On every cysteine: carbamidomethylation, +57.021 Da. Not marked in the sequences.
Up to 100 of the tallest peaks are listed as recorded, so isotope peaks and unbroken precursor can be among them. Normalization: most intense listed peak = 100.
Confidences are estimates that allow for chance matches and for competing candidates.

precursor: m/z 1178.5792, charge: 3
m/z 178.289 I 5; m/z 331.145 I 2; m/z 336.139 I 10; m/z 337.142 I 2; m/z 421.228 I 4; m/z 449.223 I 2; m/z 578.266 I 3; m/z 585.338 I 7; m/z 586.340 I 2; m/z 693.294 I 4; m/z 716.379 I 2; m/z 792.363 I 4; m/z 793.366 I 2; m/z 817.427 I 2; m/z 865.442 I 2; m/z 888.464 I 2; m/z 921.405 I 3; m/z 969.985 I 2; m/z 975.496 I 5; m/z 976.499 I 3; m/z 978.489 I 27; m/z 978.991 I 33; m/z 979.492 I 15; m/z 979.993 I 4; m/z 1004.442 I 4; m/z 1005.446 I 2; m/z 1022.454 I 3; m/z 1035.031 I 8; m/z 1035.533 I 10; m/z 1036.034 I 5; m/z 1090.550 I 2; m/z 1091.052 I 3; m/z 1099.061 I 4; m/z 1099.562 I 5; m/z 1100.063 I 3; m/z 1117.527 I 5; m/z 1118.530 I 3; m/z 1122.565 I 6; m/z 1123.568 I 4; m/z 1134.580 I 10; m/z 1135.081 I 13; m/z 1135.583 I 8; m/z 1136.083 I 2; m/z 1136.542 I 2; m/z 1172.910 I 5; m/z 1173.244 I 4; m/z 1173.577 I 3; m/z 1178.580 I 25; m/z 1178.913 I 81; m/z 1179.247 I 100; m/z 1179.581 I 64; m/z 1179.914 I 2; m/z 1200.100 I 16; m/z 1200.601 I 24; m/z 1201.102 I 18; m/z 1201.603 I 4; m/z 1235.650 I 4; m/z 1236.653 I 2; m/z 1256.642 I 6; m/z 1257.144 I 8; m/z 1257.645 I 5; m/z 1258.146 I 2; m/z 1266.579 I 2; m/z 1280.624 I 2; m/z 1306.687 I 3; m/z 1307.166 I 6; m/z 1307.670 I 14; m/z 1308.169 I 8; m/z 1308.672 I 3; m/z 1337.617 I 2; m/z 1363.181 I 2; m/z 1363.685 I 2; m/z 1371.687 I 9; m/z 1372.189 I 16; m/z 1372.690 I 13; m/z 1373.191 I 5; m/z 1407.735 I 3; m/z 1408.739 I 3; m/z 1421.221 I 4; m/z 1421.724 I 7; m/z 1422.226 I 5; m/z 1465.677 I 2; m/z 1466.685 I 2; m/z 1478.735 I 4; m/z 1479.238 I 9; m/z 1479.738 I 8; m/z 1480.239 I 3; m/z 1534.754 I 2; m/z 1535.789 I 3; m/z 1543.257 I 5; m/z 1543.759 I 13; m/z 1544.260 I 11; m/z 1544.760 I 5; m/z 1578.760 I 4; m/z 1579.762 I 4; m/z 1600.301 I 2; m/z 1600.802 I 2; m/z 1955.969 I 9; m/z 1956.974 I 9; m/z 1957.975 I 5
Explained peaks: y(5) (585.338) | y(6) +M (716.379) | y(7) +T (817.427) | y(8) +A (888.464) | y(9) +S (975.496) | y(10) +F (1122.565) | y(11) +L (1235.650) | y(12) +A (1306.687) | y(13) +T (1407.735) | y(14) +Q (1535.789) | y(16)²⁺ +GH (865.442) | y(18) +PE (1955.969) | y(18)²⁺ (978.489) | y(19)²⁺ +I (1035.031) | y(20)²⁺ +Q (1099.061) | y(21)²⁺ +A (1134.580) | y(22)²⁺ +M (1200.100) | y(23)²⁺ +I (1256.642) | y(24)²⁺ +T (1307.166) | y(25)²⁺ +E (1371.687) | y(26)²⁺ +V (1421.221) | y(27)²⁺ +D (1478.735) | y(28)²⁺ +E (1543.257) | b(3) +MGF (336.139) | b(4) +I (449.223) | b(5) +E (578.266) | b(6) +D (693.294) | b(7) +V (792.363) | b(8) +E (921.405) | b(9) +T (1022.454) | b(11) +IM (1266.579) | b(12) +A (1337.617) | b(13) +Q (1465.677) | b(14) +I (1578.760) | y(20)-NH3²⁺ (1090.550) | y(25)-NH3²⁺ (1363.181) | y(28)-NH3²⁺ (1534.754) | b(9)-H2O (1004.442) | b(10)-H2O (1117.527) | b(27)-NH3²⁺ (1466.685) | a(4) (421.228) | precursor-NH3³⁺ (1172.910) | precursor³⁺ (1178.580) | int. MAQ (331.145) | b(3) iso1 (337.142) | y(5) iso1 (586.340) | b(7) iso1 (793.366) | y(9) iso1 (976.499) | y(18)²⁺ iso1 (978.991) | y(18)²⁺ iso2 (979.492) | y(18)²⁺ iso3 (979.993) | b(9)-H2O iso1 (1005.446) | y(19)²⁺ iso1 (1035.533) | y(19)²⁺ iso2 (1036.034) | y(20)-NH3²⁺ iso1 (1091.052) | y(20)²⁺ iso1 (1099.562) | y(20)²⁺ iso2 (1100.063) | b(10)-H2O iso1 (1118.530) | y(10) iso1 (1123.568) | y(21)²⁺ iso1 (1135.081) | y(21)²⁺ iso2 (1135.583) | y(21)²⁺ iso3 (1136.083) | precursor-NH3³⁺ iso1 (1173.244) | precursor-NH3³⁺ iso2 (1173.577) | precursor³⁺ iso1 (1178.913) | precursor³⁺ iso2 (1179.247) | precursor³⁺ iso3 (1179.581) | y(22)²⁺ iso1 (1200.601) | y(22)²⁺ iso2 (1201.102) | y(22)²⁺ iso3 (1201.603) | y(11) iso1 (1236.653) | y(23)²⁺ iso1 (1257.144) | y(23)²⁺ iso2 (1257.645) | y(23)²⁺ iso3 (1258.146) | y(24)²⁺ iso1 (1307.670) | y(24)²⁺ iso2 (1308.169) | y(24)²⁺ iso3 (1308.672) | y(25)-NH3²⁺ iso1 (1363.685) | y(25)²⁺ iso1 (1372.189) | y(25)²⁺ iso2 (1372.690) | y(25)²⁺ iso3 (1373.191) | y(13) iso1 (1408.739) | y(26)²⁺ iso1 (1421.724) | y(26)²⁺ iso2 (1422.226) | y(27)²⁺ iso1 (1479.238) | y(27)²⁺ iso2 (1479.738) | y(27)²⁺ iso3 (1480.239) | y(28)²⁺ iso1 (1543.759) | y(28)²⁺ iso2 (1544.260) | y(28)²⁺ iso3 (1544.760) | b(14) iso1 (1579.762) | y(18) iso1 (1956.974) | y(18) iso2 (1957.975)
Proposed sequence: MGFIEDVETIMAQIPEGHQTALFSATMPEAIR - firm, 99%
Molecular formula: C155H245N39O49S3; Precursor error: +3.3 ppm; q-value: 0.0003; Protein match: ATP-dependent RNA helicase DeaD (deaD, Q8XA87); Location: 164-195; Protein's organism: Escherichia coli; Stretches of unproven order: M1-F3, P15-E16, G17-H18, P28-R32

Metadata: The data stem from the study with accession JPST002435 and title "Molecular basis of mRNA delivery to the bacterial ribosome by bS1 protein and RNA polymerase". In terms of species, the sample is from Escherichia coli. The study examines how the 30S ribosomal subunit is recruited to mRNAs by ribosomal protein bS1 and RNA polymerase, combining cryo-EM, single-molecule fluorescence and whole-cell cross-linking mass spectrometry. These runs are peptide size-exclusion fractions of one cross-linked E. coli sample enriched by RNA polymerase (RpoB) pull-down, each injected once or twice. Whole-cell cross-linking of E. coli, RpoB pull-down, digestion, peptide size-exclusion chromatography fractionation; LC-MS/MS on Orbitrap Fusion Lumos. Experimental condition: fraction: peptide SEC fraction 5. Digestion protease: trypsin. For these measurements the instrument was Orbitrap Fusion Lumos and fragmentation was done by HCD.